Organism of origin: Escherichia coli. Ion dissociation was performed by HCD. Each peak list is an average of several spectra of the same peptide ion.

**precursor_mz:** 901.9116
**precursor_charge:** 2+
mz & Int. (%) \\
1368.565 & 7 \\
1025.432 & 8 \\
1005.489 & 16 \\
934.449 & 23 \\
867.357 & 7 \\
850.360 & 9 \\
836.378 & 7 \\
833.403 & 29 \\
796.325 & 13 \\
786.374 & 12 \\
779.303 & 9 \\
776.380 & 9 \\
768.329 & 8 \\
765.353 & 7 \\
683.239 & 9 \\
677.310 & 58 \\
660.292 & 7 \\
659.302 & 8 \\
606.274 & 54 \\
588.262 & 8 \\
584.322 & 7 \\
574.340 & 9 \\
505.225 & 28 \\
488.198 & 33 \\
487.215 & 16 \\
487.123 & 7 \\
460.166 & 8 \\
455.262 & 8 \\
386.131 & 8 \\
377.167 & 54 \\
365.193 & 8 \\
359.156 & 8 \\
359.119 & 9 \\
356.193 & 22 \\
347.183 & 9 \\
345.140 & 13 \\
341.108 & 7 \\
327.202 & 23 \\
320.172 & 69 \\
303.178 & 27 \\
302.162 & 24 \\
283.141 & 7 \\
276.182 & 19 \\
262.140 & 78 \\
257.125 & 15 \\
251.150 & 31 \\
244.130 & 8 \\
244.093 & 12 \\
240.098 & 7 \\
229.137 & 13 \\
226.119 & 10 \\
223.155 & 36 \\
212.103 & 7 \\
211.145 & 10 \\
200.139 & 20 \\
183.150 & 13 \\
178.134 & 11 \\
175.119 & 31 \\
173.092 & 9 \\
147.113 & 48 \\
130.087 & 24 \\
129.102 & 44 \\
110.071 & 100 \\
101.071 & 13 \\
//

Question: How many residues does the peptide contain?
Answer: Length: 17 residues.

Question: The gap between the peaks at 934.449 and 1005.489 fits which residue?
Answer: The interval measures 71.040 and matches alanine (A), residue mass 71.037.

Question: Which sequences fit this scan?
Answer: ICHLNNCATGVATQDDK (99%)

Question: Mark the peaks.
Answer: 147.113 y1, 262.140 y2, 377.167 y3, 505.225 y4, 606.274 y5, 677.310 y6, 776.380 y7, 833.403 y8, 934.449 y9, 1005.489 y10, 129.102 y1-H2O, 130.087 y1-NH3, 244.130 y2-H2O, 359.156 y3-H2O, 487.215 y4-H2O, 488.198 y4-NH3, 588.262 y5-H2O, 659.302 y6-H2O, 173.092 internal-AT, 223.155 internal-HL-CO, 244.093 internal-QD, 251.150 internal-HL, 345.140 internal-TQD, 359.119 internal-QDD, 365.193 internal-HLN, 460.166 internal-TQDD, 101.071 imm(Q), 110.071 imm(H)

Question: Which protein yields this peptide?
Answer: Glutamate synthase [NADPH] large chain (gltB, P09831), residues 1107 to 1123.

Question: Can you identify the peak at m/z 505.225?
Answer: m/z 505.225 is labelled y4, which refers to the last 4 residues (QDDK), charge 1+.

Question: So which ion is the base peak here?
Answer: Peak m/z 110.071 -> imm(H): the immonium ion of histidine.

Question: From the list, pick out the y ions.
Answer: y1, y2, y3, y4, y5, y6, y7, y8, y9 and y10.